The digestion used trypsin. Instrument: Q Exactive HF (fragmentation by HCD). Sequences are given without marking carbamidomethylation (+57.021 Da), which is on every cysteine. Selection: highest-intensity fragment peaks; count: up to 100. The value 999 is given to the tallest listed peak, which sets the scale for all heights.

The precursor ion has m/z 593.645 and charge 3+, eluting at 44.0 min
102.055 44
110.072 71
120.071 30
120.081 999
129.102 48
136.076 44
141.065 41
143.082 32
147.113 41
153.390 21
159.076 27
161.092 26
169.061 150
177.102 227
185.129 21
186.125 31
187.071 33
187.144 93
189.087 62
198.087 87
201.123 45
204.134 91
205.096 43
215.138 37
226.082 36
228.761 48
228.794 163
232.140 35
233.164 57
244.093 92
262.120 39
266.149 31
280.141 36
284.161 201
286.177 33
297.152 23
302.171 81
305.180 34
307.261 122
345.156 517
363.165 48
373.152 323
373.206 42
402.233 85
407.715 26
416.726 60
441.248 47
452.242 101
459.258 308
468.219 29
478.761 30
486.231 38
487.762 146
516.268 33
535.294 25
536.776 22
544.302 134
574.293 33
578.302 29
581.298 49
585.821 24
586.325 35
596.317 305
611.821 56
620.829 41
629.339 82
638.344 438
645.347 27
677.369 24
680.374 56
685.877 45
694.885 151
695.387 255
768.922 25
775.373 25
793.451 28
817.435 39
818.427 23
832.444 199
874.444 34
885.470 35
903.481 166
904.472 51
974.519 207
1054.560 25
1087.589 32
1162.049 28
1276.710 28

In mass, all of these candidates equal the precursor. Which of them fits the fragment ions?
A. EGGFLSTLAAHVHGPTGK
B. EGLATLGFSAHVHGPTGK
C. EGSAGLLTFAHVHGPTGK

Choice A, EGGFLSTLAAHVHGPTGK.

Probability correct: 0.99
Assigned peaks:
147.113 → y1 +K
204.134 → y2 +G
305.180 → y3 +T
402.233 → y4 +P
459.258 → y5 +G
596.317 → y6 +H
695.387 → y7 +V
832.444 → y8 +H
416.726 → y8^2
903.481 → y9 +A
452.242 → y9^2
974.519 → y10 +A
487.762 → y10^2
1087.589 → y11 +L
544.302 → y11^2
638.344 → y13^2 +ST
694.885 → y14^2 +L
187.071 → b2 +EG
244.093 → b3 +G
129.102 → y1-H2O
186.125 → y2-H2O
441.248 → y5-H2O
578.302 → y6-H2O
677.369 → y7-H2O
407.715 → y8-H2O^2
885.470 → y9-H2O
478.761 → y10-H2O^2
535.294 → y11-H2O^2
585.821 → y12-H2O^2
629.339 → y13-H2O^2
685.877 → y14-H2O^2
169.061 → b2-H2O
226.082 → b3-H2O
373.152 → b4-H2O
486.231 → b5-H2O
102.055 → a1
159.076 → a2
143.082 → internal AA
161.092 → internal ST-CO
177.102 → internal GF-CO
185.129 → internal LA
187.144 → internal TL-CO
189.087 → internal ST
201.123 → internal LS
205.096 → internal GF
215.138 → internal TL
262.120 → internal GGF
280.141 → internal AAH
284.161 → internal LST-H2O
286.177 → internal TLA
302.171 → internal LST
373.206 → internal STLA
110.072 → imm(H)
120.081 → imm(F)